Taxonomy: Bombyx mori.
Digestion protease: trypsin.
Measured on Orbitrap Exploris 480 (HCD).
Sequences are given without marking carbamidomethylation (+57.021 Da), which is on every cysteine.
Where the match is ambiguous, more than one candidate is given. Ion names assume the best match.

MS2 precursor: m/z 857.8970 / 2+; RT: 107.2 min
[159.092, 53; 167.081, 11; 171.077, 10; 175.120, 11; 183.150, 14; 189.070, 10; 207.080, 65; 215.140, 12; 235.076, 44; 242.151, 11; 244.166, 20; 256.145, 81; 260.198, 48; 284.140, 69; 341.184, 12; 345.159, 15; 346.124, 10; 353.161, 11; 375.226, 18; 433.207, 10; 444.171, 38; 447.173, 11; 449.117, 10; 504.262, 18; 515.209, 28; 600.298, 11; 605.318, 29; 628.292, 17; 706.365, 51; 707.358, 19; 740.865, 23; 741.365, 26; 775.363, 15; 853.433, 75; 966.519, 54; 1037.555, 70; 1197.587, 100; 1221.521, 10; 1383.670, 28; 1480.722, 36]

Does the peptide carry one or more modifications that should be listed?
Yes, list oxidation on M1.

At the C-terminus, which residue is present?
Lysine, K.

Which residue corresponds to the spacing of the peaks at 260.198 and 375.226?
The spacing comes out at 115.028. That corresponds to aspartate (D), residue mass 115.027.

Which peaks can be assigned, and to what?
ion	m/z
y_2 +LK	260.20
y_3 +D	375.23
y_5 +TE	605.32
y_6 +T	706.37
y_7 +F	853.43
y_8 +L	966.52
y_9 +A	1037.56
y_10 +C	1197.59
y_11 +W	1383.67
y_12 +P	1480.72
y_12++	740.87
b_2 +M(+15.99)S	235.08
b_2-CH4SO	171.08
a_2	207.08
PW-CO internal	256.15
PW internal	284.14
CAL internal	345.16
TED internal	346.12
PWC internal	444.17
TTED internal	447.17
PWCA internal	515.21
PWCAL internal	628.29
PWCALF internal	775.36
immonium W	159.09
y_12++ iso1	741.37

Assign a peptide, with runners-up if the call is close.
M(+15.99)SPWCALFTTEDLK
Estimated probability: 0.99
Lower-ranked matches: none